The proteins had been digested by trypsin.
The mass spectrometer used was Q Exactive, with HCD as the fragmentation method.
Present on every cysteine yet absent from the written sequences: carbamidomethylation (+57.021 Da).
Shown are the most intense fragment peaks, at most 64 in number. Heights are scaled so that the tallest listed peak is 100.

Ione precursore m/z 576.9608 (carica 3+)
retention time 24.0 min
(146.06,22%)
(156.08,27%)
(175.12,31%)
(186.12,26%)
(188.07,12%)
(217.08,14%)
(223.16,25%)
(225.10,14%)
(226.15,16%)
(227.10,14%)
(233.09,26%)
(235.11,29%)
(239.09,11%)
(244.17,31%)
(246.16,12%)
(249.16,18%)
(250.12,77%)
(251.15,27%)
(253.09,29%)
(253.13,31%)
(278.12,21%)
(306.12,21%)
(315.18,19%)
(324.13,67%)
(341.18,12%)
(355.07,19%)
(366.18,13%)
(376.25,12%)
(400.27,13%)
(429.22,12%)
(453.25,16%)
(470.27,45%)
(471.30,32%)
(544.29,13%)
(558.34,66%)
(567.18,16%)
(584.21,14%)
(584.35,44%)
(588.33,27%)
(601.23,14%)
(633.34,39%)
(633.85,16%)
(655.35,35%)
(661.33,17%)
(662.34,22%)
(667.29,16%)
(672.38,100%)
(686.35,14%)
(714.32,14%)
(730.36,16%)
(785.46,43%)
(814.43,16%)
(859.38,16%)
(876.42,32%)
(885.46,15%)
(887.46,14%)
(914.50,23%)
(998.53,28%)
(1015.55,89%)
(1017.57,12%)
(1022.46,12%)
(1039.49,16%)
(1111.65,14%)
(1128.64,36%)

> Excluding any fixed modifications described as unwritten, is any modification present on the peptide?
No, there is none to report.

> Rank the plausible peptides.
NYADHITELNSARPK 99%

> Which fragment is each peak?
226.15 y2-H2O; 244.17 y2; 250.12 a2; 278.12 b2; 315.18 int. SAR; 324.13 int. ADH; 366.18 int. DHI; 400.27 y3; 429.22 int. NSAR; 471.30 y4; 558.34 y5; 584.21 b5-NH3; 601.23 b5; 655.35 y6-NH3; 672.38 y6; 714.32 b6; 785.46 y7; 914.50 y8; 998.53 y9-NH3; 1015.55 y9; 1039.49 b9-H2O; 1128.64 y10